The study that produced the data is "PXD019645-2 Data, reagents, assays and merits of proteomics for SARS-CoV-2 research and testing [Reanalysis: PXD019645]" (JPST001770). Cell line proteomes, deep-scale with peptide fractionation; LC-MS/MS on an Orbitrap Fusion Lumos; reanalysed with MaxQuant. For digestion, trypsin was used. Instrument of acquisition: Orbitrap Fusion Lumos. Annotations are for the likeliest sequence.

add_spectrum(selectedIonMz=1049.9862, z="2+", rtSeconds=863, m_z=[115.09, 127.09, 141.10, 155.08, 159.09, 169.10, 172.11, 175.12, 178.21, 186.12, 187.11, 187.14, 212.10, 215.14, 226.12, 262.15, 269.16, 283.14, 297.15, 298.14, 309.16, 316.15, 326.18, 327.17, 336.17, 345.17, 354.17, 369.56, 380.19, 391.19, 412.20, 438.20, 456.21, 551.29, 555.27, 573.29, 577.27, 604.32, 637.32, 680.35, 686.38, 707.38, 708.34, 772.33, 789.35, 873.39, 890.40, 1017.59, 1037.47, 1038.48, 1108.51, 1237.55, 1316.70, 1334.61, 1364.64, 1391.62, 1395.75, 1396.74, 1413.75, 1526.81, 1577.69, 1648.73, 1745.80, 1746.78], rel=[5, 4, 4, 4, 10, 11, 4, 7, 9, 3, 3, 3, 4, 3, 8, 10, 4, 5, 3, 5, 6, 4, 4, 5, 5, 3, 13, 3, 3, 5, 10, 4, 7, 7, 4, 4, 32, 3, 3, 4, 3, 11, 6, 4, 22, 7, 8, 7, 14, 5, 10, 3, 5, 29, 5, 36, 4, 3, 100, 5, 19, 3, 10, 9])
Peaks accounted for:
175.12	y1
262.15	y2
391.19	y3
577.27	y4
789.35	y6
890.40	y7
1037.47	y8
1108.51	y9
1237.55	y10
1334.61	y11
1391.62	y12
1577.69	y13
1648.73	y14
1745.80	y15
873.39	y15++
283.14	b4
354.17	b5
708.34	b8
772.33	y6-NH3
336.17	b5-H2O
326.18	a5
680.35	a8
127.09	internal GP-CO
141.10	internal PA-CO
155.08	internal GP
169.10	internal PA
226.12	internal AGP
297.15	internal AGPA
298.14	internal PEA
412.20	internal PAWG
159.09	immonium W
Candidate: GAGPAPAWGPEAFTPDWESR (99%)
Modifications: none
Formula: C96H131N25O29
Calculated mass: 2097.9545 Da
Precursor mass error: +1.6 ppm
Bond coverage: 15 of 19
Order taken from the database: G1-P4, P15-D16